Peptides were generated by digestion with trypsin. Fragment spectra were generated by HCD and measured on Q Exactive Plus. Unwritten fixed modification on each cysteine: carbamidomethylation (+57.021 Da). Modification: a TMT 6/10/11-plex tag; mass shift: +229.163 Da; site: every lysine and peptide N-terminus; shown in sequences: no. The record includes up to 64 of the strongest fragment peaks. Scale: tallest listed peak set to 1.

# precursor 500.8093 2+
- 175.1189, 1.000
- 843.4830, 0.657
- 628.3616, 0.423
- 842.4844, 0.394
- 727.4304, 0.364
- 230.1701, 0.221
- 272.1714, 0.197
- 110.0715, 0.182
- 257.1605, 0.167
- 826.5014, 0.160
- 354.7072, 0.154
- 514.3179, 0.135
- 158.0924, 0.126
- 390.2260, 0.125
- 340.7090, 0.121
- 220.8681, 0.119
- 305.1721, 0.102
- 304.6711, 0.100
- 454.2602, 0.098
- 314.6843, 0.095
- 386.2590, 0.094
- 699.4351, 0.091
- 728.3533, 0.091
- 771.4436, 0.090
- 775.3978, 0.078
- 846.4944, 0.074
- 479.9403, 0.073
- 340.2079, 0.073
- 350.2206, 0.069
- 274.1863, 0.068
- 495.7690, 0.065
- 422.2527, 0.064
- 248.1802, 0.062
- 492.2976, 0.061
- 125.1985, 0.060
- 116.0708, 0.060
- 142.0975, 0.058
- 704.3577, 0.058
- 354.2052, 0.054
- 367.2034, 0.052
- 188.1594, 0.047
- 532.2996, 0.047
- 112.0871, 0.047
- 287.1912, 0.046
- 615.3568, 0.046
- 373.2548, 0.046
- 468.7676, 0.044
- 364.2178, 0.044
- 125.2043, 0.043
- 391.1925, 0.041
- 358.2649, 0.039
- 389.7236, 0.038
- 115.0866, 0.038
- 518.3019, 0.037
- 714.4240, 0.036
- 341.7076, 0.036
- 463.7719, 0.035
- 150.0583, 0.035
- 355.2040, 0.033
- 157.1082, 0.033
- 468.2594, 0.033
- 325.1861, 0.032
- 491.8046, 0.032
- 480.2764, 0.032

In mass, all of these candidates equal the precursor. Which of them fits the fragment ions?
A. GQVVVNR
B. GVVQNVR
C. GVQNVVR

The answer is C. The counts of b and y ions that match are 5 for A, 8 for B and 11 for C.

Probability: 99%
Identified fragments:
  175.1189 y1
  628.3616 b4
  727.4304 b5
  230.1701 tag ion
  257.1605 y2-NH3
  826.5014 b6
  514.3179 b3
  158.0924 y1-NH3
  386.2590 b2
  699.4351 a5
  274.1863 y2
  492.2976 precursor-NH3++
  112.0871 imm R-NH3
  287.1912 b1
  615.3568 y5
  373.2548 y3
  358.2649 a2
  714.4240 y6
  157.1082 y1-H2O
  491.8046 precursor-H2O++